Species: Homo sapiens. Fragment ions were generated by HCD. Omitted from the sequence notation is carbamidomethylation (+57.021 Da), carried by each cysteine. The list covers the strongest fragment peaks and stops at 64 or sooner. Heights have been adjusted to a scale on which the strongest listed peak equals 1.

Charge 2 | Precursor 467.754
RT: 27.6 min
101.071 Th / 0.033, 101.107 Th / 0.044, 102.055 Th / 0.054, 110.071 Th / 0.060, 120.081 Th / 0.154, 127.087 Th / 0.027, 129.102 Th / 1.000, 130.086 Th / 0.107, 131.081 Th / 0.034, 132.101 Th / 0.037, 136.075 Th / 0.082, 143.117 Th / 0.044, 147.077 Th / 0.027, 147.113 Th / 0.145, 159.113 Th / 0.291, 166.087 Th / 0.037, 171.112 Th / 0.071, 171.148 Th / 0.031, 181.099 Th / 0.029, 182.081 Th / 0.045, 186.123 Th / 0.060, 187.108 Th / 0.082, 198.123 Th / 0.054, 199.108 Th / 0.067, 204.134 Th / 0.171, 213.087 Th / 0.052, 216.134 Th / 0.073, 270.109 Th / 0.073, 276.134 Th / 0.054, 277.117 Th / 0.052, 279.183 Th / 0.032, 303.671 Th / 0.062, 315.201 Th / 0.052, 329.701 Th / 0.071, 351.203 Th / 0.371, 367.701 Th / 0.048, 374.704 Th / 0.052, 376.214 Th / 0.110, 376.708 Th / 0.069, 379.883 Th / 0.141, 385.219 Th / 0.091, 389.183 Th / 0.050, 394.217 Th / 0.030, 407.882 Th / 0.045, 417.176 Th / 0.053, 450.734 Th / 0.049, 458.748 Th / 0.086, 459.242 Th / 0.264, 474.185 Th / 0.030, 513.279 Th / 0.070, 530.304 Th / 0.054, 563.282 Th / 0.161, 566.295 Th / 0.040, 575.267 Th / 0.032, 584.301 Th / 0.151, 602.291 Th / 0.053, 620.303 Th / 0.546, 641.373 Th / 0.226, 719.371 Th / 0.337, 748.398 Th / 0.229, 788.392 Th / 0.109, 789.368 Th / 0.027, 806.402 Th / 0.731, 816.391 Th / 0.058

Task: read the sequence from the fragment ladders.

The neutral mass of the precursor (m/z 467.754, 2+) is 933.493 Da.

We read the y series from the C-terminus, starting from water plus a proton (19.018):
y1 147.113: +128.095 = K
y2 204.134: +57.021 = G
y3 351.203: +147.069 = F
y5 563.282: +212.079 = a gap that fits D + P (order open)
y6 620.303: +57.021 = G
y7 719.371: +99.068 = V
y8 806.402: +87.031 = S
End of the y ladder to MH+: 128.10 = K

With a proton (1.007) as the starting point, the b ladder from the N-terminus reads:
b2 216.134: +215.127 = a gap that fits K + S (order open)
b3 315.201: +99.067 = V
b? 584.301: +269.100 = a gap of unknown composition
b? 788.392: +204.091 = a gap that fits F + G (order open)
Delta mass, final b ion to full peptide (MH+ minus water): 128.10 = K

Together the steps give KSVG[212.079]FGK, with each open stretch written as its mass.

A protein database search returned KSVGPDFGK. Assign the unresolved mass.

PD accounts for the 212.079 gap (calc. 212.080).
The peptide's calculated mass is 933.492 Da.

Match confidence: very strong, 99%
Fragment annotation: 129.10 y1-18, 806.40 y8, 620.30 y6, 351.20 y3, 719.37 y7, 459.24 parent-17^2+, 204.13 y2, 563.28 y5, 120.08 imm(F), 584.30 b6, 147.11 y1, 788.39 b8, 130.09 y1-17, 458.75 parent-18^2+, 187.11 y2-17, 216.13 b2, 270.11 GPD internal, 199.11 b2-17, 186.12 y2-18, 198.12 b2-18, 602.29 y6-18, 417.18 GPDF internal, 213.09 PD internal, 315.20 b3, 101.11 a1, 566.30 b6-18